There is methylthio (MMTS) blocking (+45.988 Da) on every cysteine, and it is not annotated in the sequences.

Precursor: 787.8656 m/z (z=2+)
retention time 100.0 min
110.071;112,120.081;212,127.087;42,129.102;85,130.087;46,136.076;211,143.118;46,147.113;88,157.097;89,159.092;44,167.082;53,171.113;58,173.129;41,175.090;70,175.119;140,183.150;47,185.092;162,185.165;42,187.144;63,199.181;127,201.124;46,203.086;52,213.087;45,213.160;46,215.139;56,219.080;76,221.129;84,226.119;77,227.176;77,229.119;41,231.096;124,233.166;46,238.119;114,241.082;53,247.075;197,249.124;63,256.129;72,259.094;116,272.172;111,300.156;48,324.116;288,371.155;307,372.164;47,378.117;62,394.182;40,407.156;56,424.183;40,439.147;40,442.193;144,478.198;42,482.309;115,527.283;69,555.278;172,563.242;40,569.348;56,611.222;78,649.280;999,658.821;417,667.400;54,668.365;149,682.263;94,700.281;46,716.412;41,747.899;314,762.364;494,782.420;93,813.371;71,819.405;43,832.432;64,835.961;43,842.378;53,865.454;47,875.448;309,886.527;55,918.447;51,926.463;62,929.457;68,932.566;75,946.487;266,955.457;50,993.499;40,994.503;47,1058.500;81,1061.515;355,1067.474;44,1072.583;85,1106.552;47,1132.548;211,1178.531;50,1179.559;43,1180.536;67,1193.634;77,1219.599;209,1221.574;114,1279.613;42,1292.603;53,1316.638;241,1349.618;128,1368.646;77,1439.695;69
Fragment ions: 175.119 y(1) +R; 324.116 y(2) +C; 439.147 y(3) +D; 649.280 y(5) +PI; 762.364 y(6) +L; 875.448 y(7) +L; 946.487 y(8) +A; 1061.515 y(9) +D; 1132.548 y(10) +A; 1316.638 y(12) +PS; 658.821 y(12)²⁺; 259.094 b(2) +EE; 700.281 b(7); 813.371 b(8) +L; 929.457 y(8)-NH3; 241.082 b(2)-H2O; 682.263 b(7)-H2O; 231.096 a(2); 157.097 internal PS-CO; 167.082 internal PS-H2O; 185.092 internal PS; 199.181 internal LL-CO; 201.124 internal ID-CO; 227.176 internal LL; 229.119 internal ID; 238.119 internal PSA-H2O; 256.129 internal PSA; 300.156 internal DAL; 371.155 internal PSAD; 378.117 internal IDC; 442.193 internal PSADA; 555.278 internal PSADAL
Putative peptide: EEPSADALLPIDCR
Estimated confidence: 0.99
PTMs: only the fixed ones | Chemical formula: C65H107N17O24S2 | Calculated monoisotopic mass: 1573.7116 Da | Explained intensity: 53% | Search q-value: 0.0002 | Species: Rattus norvegicus | Neutral mass: 1573.717 Da | Stretches of unproven order: P3-S4, P10-I11

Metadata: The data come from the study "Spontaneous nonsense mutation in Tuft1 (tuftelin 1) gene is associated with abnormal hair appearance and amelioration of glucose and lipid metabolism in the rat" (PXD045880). Sample from Rattus norvegicus. Sample conditions: strain: BXH6 recombinant inbred; material: liver; genotype: Tuft1 nonsense mutant. The peptides result from digestion with trypsin. Acquired on Orbitrap Exploris 480 with HCD.